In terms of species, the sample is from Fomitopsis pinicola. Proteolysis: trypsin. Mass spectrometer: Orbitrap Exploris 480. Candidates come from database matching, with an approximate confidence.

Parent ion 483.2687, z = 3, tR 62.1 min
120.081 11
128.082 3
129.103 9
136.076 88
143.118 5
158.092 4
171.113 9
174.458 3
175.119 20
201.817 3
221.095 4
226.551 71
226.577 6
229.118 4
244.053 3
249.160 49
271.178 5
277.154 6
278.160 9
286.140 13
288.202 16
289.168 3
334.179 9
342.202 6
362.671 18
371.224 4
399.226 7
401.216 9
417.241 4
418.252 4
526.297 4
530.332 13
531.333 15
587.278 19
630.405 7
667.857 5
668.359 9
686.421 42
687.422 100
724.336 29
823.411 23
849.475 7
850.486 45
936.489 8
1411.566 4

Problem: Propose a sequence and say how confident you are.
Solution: IGLDLLVHGEPER
How sure: near certain
Other possibilities: nothing close

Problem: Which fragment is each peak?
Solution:
mz,ion
724.336,y6
823.411,y7
175.119,y1
587.278,y5
362.671,y6^2
286.140,internal GLD
401.216,y3
171.113,b2
936.489,y8
399.226,b4
342.202,internal LDL
667.857,y12^2
143.118,a2
158.092,y1-NH3

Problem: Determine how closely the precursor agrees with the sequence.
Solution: theoretical_mz=483.2683; error=+0.8 ppm.

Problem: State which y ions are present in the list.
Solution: y1, y3, y5, y6, y7, y8 and y12.

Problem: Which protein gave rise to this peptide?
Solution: 5-methyltetrahydropteroyltriglutamate--homocysteine S-methyltransferase (DAEQUDRAFT_753808, A0A165U336, Daedalea quercina), residues 485 to 497 (other genes whose proteins hold it: 1).

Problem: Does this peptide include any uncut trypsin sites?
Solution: No missed sites.